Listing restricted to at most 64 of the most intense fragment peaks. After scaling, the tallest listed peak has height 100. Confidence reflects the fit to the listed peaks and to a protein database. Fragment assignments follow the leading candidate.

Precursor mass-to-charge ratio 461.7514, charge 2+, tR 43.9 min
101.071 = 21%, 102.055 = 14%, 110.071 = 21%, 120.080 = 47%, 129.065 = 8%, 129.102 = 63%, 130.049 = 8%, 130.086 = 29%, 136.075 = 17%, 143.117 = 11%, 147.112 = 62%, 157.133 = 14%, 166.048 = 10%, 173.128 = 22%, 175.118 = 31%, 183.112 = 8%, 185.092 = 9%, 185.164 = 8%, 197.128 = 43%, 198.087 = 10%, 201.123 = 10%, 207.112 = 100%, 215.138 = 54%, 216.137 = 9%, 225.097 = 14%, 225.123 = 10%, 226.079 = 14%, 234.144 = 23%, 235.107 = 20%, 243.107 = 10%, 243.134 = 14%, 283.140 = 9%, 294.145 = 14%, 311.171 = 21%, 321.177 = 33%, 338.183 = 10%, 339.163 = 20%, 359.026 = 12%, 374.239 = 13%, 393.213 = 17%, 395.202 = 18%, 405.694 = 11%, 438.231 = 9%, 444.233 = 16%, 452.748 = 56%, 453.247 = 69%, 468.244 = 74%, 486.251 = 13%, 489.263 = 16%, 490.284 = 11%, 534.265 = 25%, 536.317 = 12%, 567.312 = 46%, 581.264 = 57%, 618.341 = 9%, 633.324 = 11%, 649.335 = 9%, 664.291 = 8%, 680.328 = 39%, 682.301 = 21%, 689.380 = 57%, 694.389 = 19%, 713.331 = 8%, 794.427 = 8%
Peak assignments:
ion	m/z
y1 +K	147.112
y2 +S	234.144
y3 +S	321.177
y4 +F	468.244
y5 +V	567.312
y7 +NI	794.427
b2 +QN	243.107
y1-H2O	129.102
y1-NH3	130.086
y2-H2O	216.137
b2-H2O	225.097
b2-NH3	226.079
b3-H2O	338.183
b3-NH3	339.163
b4-NH3	438.231
a1	101.071
prec-H2O^2	452.748
F immonium	120.080
Best hit: QNIVFSSK
Reliability: 99%
Molecular formula: C41H67N11O13
Backbone bonds with an ion: 7 of 7
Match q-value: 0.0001
Protein match: Leucine-rich PPR motif-containing protein, mitochondrial (Lrpprc, G3GV47)
Protein positions: 1060-1067
Observed mass: 921.488 Da

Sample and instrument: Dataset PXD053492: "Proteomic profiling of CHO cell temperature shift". The sample was obtained from Cricetulus griseus. Conditions of this sample: strain: CHO-K1 (monoclonal antibody producing); material: cells; medium: SFM-II; treatment: temperature shift to 31 °C. The digest was prepared with trypsin. Recorded with HCD fragmentation (instrument: Orbitrap Eclipse).